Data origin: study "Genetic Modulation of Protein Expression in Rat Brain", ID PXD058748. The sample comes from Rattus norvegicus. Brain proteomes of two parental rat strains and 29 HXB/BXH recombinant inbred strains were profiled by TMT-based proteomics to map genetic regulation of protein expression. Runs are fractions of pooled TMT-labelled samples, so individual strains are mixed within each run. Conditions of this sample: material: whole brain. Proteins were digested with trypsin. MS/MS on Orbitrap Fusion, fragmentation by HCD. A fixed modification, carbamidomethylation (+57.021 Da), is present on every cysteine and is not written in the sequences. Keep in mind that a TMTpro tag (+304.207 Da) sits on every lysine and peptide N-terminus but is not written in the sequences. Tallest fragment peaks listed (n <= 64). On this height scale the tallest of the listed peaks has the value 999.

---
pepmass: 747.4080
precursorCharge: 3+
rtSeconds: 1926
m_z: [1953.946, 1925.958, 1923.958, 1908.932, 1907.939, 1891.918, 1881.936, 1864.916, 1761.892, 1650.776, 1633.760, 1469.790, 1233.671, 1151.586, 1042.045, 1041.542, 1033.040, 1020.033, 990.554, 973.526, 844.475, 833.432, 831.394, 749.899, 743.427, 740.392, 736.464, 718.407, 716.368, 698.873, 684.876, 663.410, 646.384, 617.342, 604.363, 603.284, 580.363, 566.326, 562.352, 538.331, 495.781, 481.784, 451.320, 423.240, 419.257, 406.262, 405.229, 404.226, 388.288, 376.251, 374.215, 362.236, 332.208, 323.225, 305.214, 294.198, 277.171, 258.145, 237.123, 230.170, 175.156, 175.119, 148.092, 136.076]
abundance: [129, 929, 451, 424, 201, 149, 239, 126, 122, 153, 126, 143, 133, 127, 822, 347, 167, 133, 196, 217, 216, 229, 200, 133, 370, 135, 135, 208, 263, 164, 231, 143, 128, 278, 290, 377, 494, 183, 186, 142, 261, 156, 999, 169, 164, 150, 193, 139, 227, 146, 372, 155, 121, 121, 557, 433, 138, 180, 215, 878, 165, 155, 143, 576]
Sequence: TTRTPEVSGYTYEK
P(correct): 0.99
Other possibilities: none
PTMs: only the fixed ones; Chemical formula: C87[13C]14H160N20[15N]4O32; Monoisotopic mass: 2239.1982 Da; Error: +1.8 ppm; Share of listed intensity explained: 33%; Bond coverage: 9 of 13; Protein: Microtubule-associated protein 1B (Map1b, P15205); Organism: Rattus norvegicus; Measured neutral mass: 2239.202 Da
Assigned peaks: immonium Y = 136.08, whole tag = 305.21, b3^2 = 332.21, b1 = 406.26, y1 = 451.32, b6^2 = 495.78, y2-H2O = 562.35, y2 = 580.36, b9^2 = 617.34, b3-NH3 = 646.38, b3 = 663.41, b10^2 = 698.87, b11-H2O^2 = 740.39, y3 = 743.43, y4 = 844.48, b6-NH3 = 973.53, b6 = 990.55, y7 = 1151.59, b9 = 1233.67